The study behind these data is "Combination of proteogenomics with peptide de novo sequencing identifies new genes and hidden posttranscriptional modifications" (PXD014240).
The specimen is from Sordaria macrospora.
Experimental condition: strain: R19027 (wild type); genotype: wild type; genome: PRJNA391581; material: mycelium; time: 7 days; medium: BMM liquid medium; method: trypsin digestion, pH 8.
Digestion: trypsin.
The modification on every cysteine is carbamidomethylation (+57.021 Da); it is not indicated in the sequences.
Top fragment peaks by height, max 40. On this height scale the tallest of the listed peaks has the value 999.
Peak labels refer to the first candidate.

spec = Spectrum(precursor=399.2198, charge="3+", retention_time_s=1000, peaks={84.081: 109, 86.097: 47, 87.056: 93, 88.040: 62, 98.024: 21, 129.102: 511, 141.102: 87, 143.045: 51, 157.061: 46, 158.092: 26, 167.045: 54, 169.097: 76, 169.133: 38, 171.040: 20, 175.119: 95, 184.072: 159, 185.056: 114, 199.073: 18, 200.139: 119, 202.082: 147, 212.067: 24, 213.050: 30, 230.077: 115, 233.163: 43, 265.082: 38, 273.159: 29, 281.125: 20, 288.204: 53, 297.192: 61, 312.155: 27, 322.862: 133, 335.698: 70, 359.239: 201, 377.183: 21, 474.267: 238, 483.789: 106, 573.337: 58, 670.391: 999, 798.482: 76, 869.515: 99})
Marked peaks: 84.08: imm K-NH3, 86.10: imm L/I, 87.06: a1, 88.04: imm D, 141.10: int(PA-CO), 158.09: y1-NH3, 169.10: int(PA), 175.12: y1, 200.14: int(AK), 202.08: a2, 212.07: b2-H2O, 213.05: b2-NH3, 230.08: b2, 288.20: y2, 297.19: int(PAK), 312.16: int(PVD), 322.86: y9+++, 335.70: y6++, 359.24: y3, 474.27: y4, 483.79: y9++, 573.34: y5, 670.39: y6, 798.48: y7, 869.52: y8
Proposed peptides:
- NDPAKPVDALR (99%)
Modifications: none
Error: +1.6 ppm
Matched intensity: 73%
Bonds covered: 9 of 10
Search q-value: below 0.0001
Stretches of unproven order: N1-D2